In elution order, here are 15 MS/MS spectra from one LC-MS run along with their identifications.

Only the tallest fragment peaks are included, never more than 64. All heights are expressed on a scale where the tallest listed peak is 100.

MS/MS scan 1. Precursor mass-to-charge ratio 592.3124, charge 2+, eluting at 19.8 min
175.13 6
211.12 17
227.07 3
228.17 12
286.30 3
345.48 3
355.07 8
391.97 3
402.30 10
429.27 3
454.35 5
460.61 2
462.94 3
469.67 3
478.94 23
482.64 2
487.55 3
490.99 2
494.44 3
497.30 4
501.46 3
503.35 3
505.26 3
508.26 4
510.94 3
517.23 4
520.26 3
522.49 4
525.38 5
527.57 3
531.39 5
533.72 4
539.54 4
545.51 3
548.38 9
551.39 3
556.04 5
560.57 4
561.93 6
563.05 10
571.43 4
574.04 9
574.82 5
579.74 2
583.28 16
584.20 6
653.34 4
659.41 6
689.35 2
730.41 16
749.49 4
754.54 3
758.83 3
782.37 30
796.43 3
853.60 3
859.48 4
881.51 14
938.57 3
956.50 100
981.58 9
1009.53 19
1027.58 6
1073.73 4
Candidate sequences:
* ARPEAAGEVQR: high, 99%
PTMs: none | Share of listed intensity explained: 64%
What each peak is: y1 = 175.13, b2-17 = 211.12, b2 = 228.17, y3 = 402.30, b4 = 454.35, y9^2 = 478.94, a5 = 497.30, b5-17 = 508.26, b5 = 525.38, y4 = 531.39, parent-18^2 = 583.28, b7 = 653.34, y6 = 659.41, y7 = 730.41, b8 = 782.37, y8 = 859.48, b9 = 881.51, y9-18 = 938.57, y9 = 956.50, a10 = 981.58, b10 = 1009.53

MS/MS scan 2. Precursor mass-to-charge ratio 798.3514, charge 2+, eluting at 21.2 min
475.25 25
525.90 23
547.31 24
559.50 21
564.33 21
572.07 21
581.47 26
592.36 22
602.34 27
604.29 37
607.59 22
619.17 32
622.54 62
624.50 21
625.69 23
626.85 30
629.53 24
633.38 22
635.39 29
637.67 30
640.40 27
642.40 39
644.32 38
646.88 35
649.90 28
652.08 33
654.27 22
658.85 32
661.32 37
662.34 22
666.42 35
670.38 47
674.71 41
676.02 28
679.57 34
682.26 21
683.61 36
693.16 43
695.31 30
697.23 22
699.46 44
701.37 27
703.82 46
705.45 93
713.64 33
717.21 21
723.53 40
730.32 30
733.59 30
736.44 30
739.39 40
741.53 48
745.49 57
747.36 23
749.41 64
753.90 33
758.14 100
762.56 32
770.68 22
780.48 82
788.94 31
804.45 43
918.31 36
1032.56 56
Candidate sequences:
* ADETM[Oxidation]NNVTEAQTR: high, 99%
PTMs: oxidation on M5 | Share of listed intensity explained: 12%
What each peak is: y4 = 475.25, b5 = 564.33, y5 = 604.29, y6 or y12^2 = 705.45, y7 = 804.45, y9 = 1032.56

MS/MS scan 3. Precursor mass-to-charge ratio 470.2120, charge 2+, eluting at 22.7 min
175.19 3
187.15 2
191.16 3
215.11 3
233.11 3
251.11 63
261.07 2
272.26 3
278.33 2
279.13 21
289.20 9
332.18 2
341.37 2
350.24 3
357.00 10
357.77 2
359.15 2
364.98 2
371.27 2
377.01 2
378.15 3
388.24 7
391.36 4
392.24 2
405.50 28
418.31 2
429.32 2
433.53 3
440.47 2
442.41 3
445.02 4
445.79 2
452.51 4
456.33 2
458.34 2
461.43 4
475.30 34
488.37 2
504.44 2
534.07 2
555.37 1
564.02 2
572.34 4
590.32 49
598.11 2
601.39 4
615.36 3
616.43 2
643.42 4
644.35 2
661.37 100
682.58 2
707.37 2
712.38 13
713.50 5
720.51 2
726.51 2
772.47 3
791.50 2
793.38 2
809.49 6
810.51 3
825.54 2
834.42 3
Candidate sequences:
* DYADSVGGR: high, 99%
PTMs: none | Share of listed intensity explained: 65%
What each peak is: y1 = 175.19, y2-17 = 215.11, a2 = 251.11, b2-18 = 261.07, y3-17 = 272.26, b2 = 279.13, y3 = 289.20, b3 = 350.24, y4-17 = 371.27, y4 = 388.24, y5 = 475.30, y6-18 = 572.34, y6 = 590.32, y7-18 = 643.42, y7 = 661.37

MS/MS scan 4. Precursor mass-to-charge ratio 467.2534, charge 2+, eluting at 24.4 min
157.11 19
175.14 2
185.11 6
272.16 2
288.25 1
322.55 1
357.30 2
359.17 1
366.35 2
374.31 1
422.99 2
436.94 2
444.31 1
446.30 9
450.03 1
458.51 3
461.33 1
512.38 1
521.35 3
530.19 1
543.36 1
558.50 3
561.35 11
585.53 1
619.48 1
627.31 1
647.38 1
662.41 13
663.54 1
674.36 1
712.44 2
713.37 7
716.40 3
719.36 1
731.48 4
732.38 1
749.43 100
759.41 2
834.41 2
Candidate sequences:
* AISTDSALR: high, 99%
PTMs: none | Share of listed intensity explained: 77%
What each peak is: a2 or y1-18 = 157.11, y1 = 175.14, b2 = 185.11, y7-18^2 = 366.35, y4 = 446.30, parent-18^2 = 458.51, y5 = 561.35, y6 = 662.41, y6 iso1 = 663.54, y7 = 749.43, b8 = 759.41

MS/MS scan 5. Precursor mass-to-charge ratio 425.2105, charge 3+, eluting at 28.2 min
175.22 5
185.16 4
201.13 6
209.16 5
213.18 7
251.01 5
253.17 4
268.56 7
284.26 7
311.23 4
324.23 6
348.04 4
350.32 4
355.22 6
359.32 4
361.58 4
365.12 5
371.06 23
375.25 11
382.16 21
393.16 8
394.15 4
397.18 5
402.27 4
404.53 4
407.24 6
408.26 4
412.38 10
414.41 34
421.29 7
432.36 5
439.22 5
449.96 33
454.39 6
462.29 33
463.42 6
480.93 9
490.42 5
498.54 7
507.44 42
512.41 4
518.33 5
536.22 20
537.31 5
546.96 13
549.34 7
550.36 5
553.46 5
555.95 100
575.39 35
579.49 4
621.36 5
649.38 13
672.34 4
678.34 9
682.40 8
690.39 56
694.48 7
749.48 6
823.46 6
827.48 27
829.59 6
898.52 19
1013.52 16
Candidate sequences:
* YPDAHDLSSLR: high, 99%
PTMs: none | Share of listed intensity explained: 60%
What each peak is: y1 = 175.22, b6^2 = 350.32, y10^3 = 371.06, y3 = 375.25, y7^2 = 414.41, y8^2 = 449.96, y4 = 462.29, y4 iso1 = 463.42, y9^2 = 507.44, y10-18^2 = 546.96, y10^2 = 555.95, y5 = 575.39, y6-18 = 672.34, y6 = 690.39, y7 = 827.48, y8 = 898.52, y9 = 1013.52

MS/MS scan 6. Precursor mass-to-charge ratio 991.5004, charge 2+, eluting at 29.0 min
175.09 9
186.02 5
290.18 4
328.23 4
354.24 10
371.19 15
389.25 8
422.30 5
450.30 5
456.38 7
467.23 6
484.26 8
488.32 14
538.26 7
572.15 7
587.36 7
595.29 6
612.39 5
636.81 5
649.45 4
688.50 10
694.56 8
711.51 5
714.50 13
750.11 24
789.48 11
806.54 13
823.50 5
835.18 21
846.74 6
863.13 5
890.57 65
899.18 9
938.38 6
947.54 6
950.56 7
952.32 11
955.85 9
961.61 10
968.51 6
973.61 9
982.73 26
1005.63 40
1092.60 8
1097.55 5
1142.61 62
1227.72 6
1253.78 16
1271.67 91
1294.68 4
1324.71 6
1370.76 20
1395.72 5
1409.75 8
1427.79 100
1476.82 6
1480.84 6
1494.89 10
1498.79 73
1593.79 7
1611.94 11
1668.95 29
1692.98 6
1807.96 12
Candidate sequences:
* ANQGLAGVEHDTTTVVVDR: high, 99%
PTMs: none | Share of listed intensity explained: 89%
What each peak is: y1 = 175.09, b2 = 186.02, y2 = 290.18, b4-17 = 354.24, b4 = 371.19, y3 = 389.25, a5 = 456.38, b5-17 = 467.23, b5 = 484.26, y4 = 488.32, b6-17 = 538.26, y10^2 = 572.15, y5 = 587.36, b7-17 = 595.29, b7 = 612.39, y6 = 688.50, b8-17 = 694.56, b8 = 711.51, y13^2 = 714.50, y14^2 = 750.11, y7 = 789.48, y15^2 = 806.54, b9-17 = 823.50, y16^2 = 835.18, y8 = 890.57, y17^2 = 899.18, y18^2 = 955.85, parent-18^2 = 982.73, y9 = 1005.63, b11 = 1092.60, y10 = 1142.61, y11-18 = 1253.78, y11 = 1271.67, b13 = 1294.68, y12 = 1370.76, b14 = 1395.72, y13-18 = 1409.75, y13 = 1427.79, b15-18 = 1476.82, y14-18 = 1480.84, b15 = 1494.89, y14 = 1498.79, b16 = 1593.79, y15 = 1611.94, y16 = 1668.95, b17 = 1692.98, b18 = 1807.96

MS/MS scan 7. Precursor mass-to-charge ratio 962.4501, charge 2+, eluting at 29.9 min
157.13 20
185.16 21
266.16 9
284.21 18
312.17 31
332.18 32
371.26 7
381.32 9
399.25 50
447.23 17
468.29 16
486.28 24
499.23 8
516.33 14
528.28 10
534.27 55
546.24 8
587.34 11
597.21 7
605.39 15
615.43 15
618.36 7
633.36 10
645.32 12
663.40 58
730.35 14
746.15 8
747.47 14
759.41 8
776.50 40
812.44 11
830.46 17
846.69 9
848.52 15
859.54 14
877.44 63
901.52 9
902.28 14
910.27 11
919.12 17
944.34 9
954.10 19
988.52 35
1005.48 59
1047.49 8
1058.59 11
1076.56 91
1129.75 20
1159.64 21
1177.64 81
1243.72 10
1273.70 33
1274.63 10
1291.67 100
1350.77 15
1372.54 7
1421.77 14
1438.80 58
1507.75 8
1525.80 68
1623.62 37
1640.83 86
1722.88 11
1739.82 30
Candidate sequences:
* SPVDSFNTAQTLESDGQK: high, 99%
PTMs: none | Share of listed intensity explained: 83%
What each peak is: a2 = 157.13, b2 = 185.16, b3-18 = 266.16, b3 = 284.21, y3 = 332.18, a4 = 371.26, b4-18 = 381.32, b4 = 399.25, y4 = 447.23, b5-18 = 468.29, b5 = 486.28, y5-18 = 516.33, y5 = 534.27, a6 = 605.39, b6-18 = 615.43, b6 = 633.36, y6-18 = 645.32, y6 = 663.40, b7-17 = 730.35, b7 = 747.47, y7-17 = 759.41, y7 = 776.50, b8-18 = 830.46, b8 = 848.52, y8-18 = 859.54, y8 = 877.44, b9-18 = 901.52, y17^2 = 919.12, y9-17 = 988.52, y9 = 1005.48, b10 = 1047.49, y10-18 = 1058.59, y10 = 1076.56, y11-18 = 1159.64, y11 = 1177.64, b12-18 = 1243.72, y12 = 1291.67, b13-18 = 1372.54, y13-17 = 1421.77, y13 = 1438.80, y14-18 = 1507.75, y14 = 1525.80, y15 = 1640.83, y16-17 = 1722.88, y16 = 1739.82

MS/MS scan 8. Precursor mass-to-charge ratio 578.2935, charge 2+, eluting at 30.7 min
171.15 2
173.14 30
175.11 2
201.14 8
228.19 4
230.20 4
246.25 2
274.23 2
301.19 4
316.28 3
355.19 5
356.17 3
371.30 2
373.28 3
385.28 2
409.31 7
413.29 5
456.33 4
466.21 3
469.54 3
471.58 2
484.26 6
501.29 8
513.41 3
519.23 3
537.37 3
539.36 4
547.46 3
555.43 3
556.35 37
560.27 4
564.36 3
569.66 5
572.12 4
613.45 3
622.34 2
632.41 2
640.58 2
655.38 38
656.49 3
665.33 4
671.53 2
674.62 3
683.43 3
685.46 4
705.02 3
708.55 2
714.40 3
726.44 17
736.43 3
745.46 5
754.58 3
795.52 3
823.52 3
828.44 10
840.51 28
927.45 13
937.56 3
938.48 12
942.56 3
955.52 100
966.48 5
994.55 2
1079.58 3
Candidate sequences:
* SIDNAVFYAR: high, 99%
PTMs: none | Share of listed intensity explained: 67%
What each peak is: a2 = 173.14, y1 = 175.11, b2 = 201.14, y2-18 = 228.19, y2 = 246.25, b3 = 316.28, y3 = 409.31, b4-17 = 413.29, b5-17 = 484.26, b5 = 501.29, y4-17 = 539.36, y4 = 556.35, y5 = 655.38, y5 iso1 = 656.49, y6 = 726.44, y7-17 = 823.52, y7 = 840.51, y8-18 = 937.56, y8-17 = 938.48, y8 = 955.52

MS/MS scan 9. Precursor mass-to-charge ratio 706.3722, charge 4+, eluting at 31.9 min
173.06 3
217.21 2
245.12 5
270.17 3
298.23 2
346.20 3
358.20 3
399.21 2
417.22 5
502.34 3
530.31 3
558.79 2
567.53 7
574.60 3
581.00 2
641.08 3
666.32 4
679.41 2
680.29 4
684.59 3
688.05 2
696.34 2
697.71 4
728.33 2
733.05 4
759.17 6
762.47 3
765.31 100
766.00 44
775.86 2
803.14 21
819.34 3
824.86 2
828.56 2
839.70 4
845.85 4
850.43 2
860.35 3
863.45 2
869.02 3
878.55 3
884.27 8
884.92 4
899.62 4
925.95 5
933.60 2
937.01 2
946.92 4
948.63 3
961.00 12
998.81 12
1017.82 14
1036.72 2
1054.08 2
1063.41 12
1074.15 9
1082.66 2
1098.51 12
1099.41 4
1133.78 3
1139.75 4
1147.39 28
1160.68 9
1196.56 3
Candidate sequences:
* ATDELPAETEEIRPHPHGVELGALIK: fairly high, 90%
PTMs: none | Share of listed intensity explained: 49%
What each peak is: b2 = 173.06, b3-18 = 270.17, b4-18 = 399.21, b4 = 417.22, b5 = 530.31, b7-18 = 680.29, y13^2 = 684.59, y14^2 = 762.47, y21^3 = 765.31, y22^3 = 803.14, y9 = 899.62, y18^2 = 998.81, y19^2 = 1063.41, y20^2 = 1098.51, y11 = 1133.78, y21^2 = 1147.39

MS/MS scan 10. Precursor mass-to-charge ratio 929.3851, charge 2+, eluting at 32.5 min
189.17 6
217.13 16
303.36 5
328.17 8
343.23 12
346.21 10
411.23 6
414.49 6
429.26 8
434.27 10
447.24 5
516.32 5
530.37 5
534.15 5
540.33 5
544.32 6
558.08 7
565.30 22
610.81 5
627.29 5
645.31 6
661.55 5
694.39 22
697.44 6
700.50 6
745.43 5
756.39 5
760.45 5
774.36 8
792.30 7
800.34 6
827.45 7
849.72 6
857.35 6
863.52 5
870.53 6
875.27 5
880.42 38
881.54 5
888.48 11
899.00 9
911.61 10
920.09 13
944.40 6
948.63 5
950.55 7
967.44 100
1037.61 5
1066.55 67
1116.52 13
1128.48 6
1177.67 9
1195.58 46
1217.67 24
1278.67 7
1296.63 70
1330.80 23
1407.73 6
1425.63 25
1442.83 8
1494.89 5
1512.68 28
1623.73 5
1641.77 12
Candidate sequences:
* SEESETEVSWEMMQR: high, 99%
PTMs: none | Share of listed intensity explained: 64%
What each peak is: a2 = 189.17, b2 = 217.13, y2 = 303.36, b3-18 = 328.17, b3 = 346.21, y3 = 434.27, b5-18 = 544.32, y4 = 565.30, b6-18 = 645.31, y5 = 694.39, b7-18 = 774.36, b7 = 792.30, y6 = 880.42, y6 iso1 = 881.54, y7 = 967.44, y8 = 1066.55, y9 = 1195.58, y10-18 = 1278.67, y10 = 1296.63, y11-18 = 1407.73, y11 = 1425.63, y12 = 1512.68, y13-18 = 1623.73, y13 = 1641.77

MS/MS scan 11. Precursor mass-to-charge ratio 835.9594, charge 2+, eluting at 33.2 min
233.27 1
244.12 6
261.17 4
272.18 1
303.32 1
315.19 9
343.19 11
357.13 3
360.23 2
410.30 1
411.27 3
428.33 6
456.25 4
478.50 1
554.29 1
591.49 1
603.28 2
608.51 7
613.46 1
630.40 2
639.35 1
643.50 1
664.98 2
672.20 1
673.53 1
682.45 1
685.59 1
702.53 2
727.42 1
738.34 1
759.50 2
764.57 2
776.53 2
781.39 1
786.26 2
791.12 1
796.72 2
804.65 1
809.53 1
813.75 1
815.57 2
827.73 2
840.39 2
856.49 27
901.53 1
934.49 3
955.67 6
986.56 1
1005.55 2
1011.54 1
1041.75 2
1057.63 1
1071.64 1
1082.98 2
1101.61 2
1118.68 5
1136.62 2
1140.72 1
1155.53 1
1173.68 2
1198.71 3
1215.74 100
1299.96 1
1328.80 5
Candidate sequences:
* AGDVIPYVPEVVEKR: high, 99%
PTMs: none | Share of listed intensity explained: 70%
What each peak is: b3 = 244.12, a4 = 315.19, b4 = 343.19, a5 = 428.33, b5 = 456.25, y10^2 = 608.51, y7 = 856.49, y8 = 955.67, b10 = 1041.75, y9 = 1118.68, y10-17 = 1198.71, y10 = 1215.74, y11 = 1328.80

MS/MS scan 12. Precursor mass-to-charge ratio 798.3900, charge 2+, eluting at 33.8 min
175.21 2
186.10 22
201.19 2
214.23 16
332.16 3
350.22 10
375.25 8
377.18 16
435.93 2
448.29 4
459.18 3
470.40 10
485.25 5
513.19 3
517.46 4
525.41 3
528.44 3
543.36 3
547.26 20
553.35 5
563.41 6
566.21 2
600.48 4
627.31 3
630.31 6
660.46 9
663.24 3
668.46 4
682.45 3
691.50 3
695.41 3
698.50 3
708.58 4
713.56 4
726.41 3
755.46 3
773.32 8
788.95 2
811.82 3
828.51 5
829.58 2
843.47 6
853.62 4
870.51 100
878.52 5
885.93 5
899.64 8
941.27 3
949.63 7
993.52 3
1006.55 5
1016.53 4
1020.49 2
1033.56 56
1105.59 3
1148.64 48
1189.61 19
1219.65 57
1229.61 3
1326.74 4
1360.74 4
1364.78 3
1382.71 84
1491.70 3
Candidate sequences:
* NVYADYPLIGDAER: high, 99%
PTMs: none | Share of listed intensity explained: 72%
What each peak is: y1 = 175.21, a2 = 186.10, b2 = 214.23, y3 = 375.25, b3 = 377.18, y8^2 = 435.93, b4 = 448.29, y9^2 = 517.46, y5 = 547.26, b5 = 563.41, y6 = 660.46, a6 = 698.50, b6 = 726.41, y7-18 = 755.46, y7 = 773.32, y8 = 870.51, y9-17 = 1016.53, y9 = 1033.56, y10 = 1148.64, y11 = 1219.65, y12-18 = 1364.78, y12 = 1382.71

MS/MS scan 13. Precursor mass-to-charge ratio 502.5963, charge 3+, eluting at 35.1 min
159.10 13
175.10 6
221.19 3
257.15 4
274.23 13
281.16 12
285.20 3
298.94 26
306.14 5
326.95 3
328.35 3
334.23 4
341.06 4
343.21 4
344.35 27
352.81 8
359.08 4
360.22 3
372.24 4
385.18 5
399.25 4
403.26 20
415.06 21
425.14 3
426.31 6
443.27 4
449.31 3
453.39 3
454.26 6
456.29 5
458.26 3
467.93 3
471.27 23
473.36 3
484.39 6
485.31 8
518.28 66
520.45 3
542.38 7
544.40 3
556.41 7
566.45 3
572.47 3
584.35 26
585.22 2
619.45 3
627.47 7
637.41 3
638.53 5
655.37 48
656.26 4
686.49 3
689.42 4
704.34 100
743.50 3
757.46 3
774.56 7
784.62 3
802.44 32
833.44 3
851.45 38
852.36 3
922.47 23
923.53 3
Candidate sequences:
* KQDVIAFWDEVR: high, 99%
PTMs: none | Share of listed intensity explained: 67%
What each peak is: imm(W) = 159.10, y1 = 175.10, y2 = 274.23, b6^2 = 328.35, y5^2 = 352.81, b3 = 372.24, y3 = 403.26, y6^2 = 426.31, b4-17 = 454.26, b4 = 471.27, y4 = 518.28, b5 = 584.35, b5 iso1 = 585.22, b6-18 = 637.41, b6 = 655.37, b6 iso1 = 656.26, y11^2 = 689.42, y5 = 704.34, b7 = 802.44, y6-18 = 833.44, y6 = 851.45, y6 iso1 = 852.36, y7 = 922.47, y7 iso1 = 923.53

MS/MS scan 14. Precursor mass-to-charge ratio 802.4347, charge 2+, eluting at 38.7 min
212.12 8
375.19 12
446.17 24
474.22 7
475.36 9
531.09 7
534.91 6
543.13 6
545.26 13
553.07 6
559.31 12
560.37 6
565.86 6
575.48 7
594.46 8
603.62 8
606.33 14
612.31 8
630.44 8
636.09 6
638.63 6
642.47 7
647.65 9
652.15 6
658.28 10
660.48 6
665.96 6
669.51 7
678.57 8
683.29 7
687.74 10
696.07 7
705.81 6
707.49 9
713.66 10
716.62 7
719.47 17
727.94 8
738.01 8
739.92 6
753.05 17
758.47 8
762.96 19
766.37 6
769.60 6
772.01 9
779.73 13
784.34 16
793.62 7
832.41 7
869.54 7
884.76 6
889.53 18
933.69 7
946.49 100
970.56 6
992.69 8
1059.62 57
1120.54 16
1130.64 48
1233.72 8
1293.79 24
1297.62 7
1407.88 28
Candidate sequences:
* VPNYAIGGLLMGVGSR: high, 99%
PTMs: none | Share of listed intensity explained: 54%
What each peak is: a4 = 446.17, b4 = 474.22, y5 = 475.36, b5 = 545.26, y12^2 = 565.86, y6 = 606.33, a6 = 630.44, y13^2 = 647.65, b6 = 658.28, y7 = 719.47, y15^2 = 753.05, parent-18^2 = 793.62, y8 = 832.41, y9 = 889.53, y10 = 946.49, a10 = 970.56, y11 = 1059.62, y12 = 1130.64, y13 = 1293.79, y14 = 1407.88

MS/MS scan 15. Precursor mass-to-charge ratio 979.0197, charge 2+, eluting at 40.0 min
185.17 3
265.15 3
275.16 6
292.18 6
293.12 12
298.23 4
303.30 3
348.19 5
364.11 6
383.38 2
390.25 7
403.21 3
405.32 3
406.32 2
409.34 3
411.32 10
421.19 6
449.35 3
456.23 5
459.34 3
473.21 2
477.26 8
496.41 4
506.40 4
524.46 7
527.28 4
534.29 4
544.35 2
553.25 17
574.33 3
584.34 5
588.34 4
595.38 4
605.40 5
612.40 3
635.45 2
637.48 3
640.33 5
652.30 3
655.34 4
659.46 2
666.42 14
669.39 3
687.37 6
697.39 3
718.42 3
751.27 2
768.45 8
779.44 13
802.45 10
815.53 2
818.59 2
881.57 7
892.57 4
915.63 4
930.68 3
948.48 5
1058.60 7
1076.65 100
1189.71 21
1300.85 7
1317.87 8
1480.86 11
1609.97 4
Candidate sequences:
* LAYEYQIPSILLYDQK: high, 99%
PTMs: none | Share of listed intensity explained: 63%
What each peak is: b2 = 185.17, y2 = 275.16, b3 = 348.19, y3 = 390.25, a4 = 449.35, b4-18 = 459.34, b4 = 477.26, y4 = 553.25, y10^2 = 595.38, a5 = 612.40, b5 = 640.33, y11^2 = 659.46, y5 = 666.42, b6-17 = 751.27, b6 = 768.45, y6 = 779.44, b7 = 881.57, y7 = 892.57, y9-18 = 1058.60, y9 = 1076.65, y10 = 1189.71, y11-17 = 1300.85, y11 = 1317.87, y12 = 1480.86, y13 = 1609.97

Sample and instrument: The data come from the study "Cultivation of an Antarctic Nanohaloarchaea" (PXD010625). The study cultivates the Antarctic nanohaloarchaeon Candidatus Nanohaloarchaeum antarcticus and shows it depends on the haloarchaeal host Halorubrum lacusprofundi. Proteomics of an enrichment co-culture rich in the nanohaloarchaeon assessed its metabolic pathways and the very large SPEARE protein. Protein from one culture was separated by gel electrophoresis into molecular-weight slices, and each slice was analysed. Recorded for this sample: run type: fraction series; organism: Candidatus Nanohaloarchaeum antarcticus with Halorubrum lacusprofundi (enrichment co-culture); material: cells (whole cell protein extract); extract: SDS-PAGE gel slice, in-gel trypsin digest; fraction: gel slice 95-175 kDa. Peptides were generated by digestion with trypsin. The instrument used was Orbitrap Fusion Lumos. Low-resolution MS/MS; allow 0.5 m/z on fragment masses.